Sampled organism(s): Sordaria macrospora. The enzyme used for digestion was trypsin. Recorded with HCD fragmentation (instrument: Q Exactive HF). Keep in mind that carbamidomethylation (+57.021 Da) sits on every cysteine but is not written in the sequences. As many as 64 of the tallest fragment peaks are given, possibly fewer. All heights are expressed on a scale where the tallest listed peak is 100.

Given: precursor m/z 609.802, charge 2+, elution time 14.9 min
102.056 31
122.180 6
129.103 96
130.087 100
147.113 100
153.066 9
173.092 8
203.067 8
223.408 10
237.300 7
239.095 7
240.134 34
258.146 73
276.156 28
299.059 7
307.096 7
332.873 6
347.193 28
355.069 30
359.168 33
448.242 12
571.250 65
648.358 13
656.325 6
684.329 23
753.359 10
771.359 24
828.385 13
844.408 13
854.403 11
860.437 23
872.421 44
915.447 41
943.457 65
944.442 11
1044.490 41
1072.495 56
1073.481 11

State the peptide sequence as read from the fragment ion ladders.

Precursor record: m/z 609.802 | charge 2+ | neutral mass 1217.589 Da.

y ladder, starting at 19.018 for water plus a proton, read from the C-terminus:
y1 147.113: +128.095 = K
y2 276.156: +129.043 = E
y3 347.193: +71.037 = A
y4 448.242: +101.049 = T
y6 648.358: +200.116 = perhaps L/I + S, or T + V (order unknown)
y8 860.437: +212.079 = perhaps D + P (order unknown)
Remainder from the last y ion to MH+: 358.16 = a gap, left open

The b series is read from the N-terminus and starts from a proton (1.007):
b2 203.067: +202.060 = perhaps A + M, or D + S (order unknown)
b3 359.168: +156.101 = R
b5 571.250: +212.082 = perhaps D + P (order unknown)
b6 684.329: +113.079 = L/I
b7 771.359: +87.030 = S
b8 872.421: +101.062 = T
b9 943.457: +71.036 = A
b10 1072.495: +129.038 = E
(MH+ - H2O) less the final b ion: 128.09 = K

Sequence with mass gaps: [gap 202.060]R[gap 212.082]LSTAEK. L is written for L/I.

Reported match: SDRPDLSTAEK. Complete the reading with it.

The gap of 202.060 is SD, calculated 202.059.
The gap of 212.082 is PD, calculated 212.080.
Its calculated mass is 1217.589 Da, and the precursor gives 1217.589.

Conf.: 0.99
Annotated peaks: y1 at 147.113, y2 at 276.156, y3 at 347.193, y4 at 448.242, y6 at 648.358, y8 at 860.437, b2 at 203.067, b3 at 359.168, b5 at 571.250, b6 at 684.329, b7 at 771.359, b8 at 872.421, b9 at 943.457, b10 at 1072.495, y1-H2O at 129.103, y1-NH3 at 130.087, y2-H2O at 258.146, b7-H2O at 753.359, b8-H2O at 854.403, internal TA at 173.092, Imm-E at 102.056